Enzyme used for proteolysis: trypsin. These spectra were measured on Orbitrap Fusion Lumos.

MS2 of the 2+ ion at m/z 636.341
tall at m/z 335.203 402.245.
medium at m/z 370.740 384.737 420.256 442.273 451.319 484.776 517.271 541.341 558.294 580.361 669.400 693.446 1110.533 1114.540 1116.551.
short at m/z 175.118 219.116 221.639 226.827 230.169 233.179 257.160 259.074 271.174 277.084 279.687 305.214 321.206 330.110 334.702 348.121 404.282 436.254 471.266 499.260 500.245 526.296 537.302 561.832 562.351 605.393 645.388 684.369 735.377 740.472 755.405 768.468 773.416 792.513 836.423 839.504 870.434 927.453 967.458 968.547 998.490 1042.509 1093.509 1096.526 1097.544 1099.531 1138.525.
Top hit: [TMTpro]-MTFAN[Deamidated]GAVR (0.99)
Mods: a TMTpro tag on the N-terminus and deamidation on N5
Elemental formula: C49[13C]7H91N13[15N]2O16S
Matched intensity: 25%
Observed mass: 1270.667 Da
Order not shown by the fragments: none
Peak labels: 175.118 -> y1, 257.160 -> y2-NH3, 305.214 -> whole tag, 402.245 -> y4, 436.254 -> b1, 500.245 -> y5-NH3, 517.271 -> y5, 537.302 -> b2, 684.369 -> b3, 735.377 -> y7, 755.405 -> b4, 836.423 -> y8, 870.434 -> b5, 927.453 -> b6, 998.490 -> b7